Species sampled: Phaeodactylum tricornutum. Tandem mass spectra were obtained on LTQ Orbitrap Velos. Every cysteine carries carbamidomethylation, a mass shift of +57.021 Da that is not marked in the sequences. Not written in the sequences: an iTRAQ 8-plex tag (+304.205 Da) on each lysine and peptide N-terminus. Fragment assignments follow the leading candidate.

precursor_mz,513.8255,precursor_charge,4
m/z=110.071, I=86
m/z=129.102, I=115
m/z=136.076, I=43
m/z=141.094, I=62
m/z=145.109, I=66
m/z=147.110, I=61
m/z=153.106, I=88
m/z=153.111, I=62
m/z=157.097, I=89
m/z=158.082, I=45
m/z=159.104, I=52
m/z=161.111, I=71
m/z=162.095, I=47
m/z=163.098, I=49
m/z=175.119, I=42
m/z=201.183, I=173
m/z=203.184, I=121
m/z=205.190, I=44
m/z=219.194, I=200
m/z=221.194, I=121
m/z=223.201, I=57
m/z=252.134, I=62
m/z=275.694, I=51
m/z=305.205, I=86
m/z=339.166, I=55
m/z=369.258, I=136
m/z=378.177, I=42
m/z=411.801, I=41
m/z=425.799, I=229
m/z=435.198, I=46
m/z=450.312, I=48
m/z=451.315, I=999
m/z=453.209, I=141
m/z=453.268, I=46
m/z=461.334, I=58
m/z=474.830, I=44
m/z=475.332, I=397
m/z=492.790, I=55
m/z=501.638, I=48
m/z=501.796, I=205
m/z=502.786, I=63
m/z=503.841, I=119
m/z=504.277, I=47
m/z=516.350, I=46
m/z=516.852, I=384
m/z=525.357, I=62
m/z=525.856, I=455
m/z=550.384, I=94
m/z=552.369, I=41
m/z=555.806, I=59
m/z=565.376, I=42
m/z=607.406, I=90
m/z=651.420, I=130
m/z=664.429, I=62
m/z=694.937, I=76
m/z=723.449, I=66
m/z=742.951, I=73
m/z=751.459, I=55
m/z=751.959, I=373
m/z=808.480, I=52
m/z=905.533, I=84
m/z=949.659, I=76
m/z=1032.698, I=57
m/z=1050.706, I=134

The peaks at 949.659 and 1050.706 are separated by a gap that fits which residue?
For a gap of 101.047, the match is threonine (T), with residue mass 101.048.

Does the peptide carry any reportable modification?
No, none to report.

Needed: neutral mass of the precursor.
2051.273 Da. Working: subtract the proton mass 1.00728 from the m/z, then multiply by 4.

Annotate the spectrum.
internal GV-CO 129.102
internal GV 157.097
internal PPG 252.134
y2^2 275.694
internal PPGS 339.166
b1^2 369.258
b2^2 425.799
y1 451.315
internal PPGSGG 453.209
y7^2 453.268
b3^2 475.332
y8-H2O^2 492.790
y8^2 501.796
b4-H2O^2 516.852
b4^2 525.856
y2 550.384
b5-H2O^2 565.376
y3 607.406
b7^2 651.420
y4 664.429
b8^2 694.937
b9^2 723.449
b10-H2O^2 742.951
y5 751.459
b10^2 751.959
y6 808.480
y7 905.533
b3 949.659
b4-H2O 1032.698
b4 1050.706

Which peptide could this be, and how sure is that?
KLVTPPGSGGVK, probability 99%

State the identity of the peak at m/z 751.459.
At m/z 751.459: y5, corresponding to the last 5 residues (SGGVK), charge 1+.

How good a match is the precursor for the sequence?
With a calculated m/z of 513.8290, the error comes to -6.9 ppm.

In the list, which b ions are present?
b1, b2, b3, b4, b7, b8, b9 and b10.

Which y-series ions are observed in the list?
y1, y2, y3, y4, y5, y6, y7 and y8.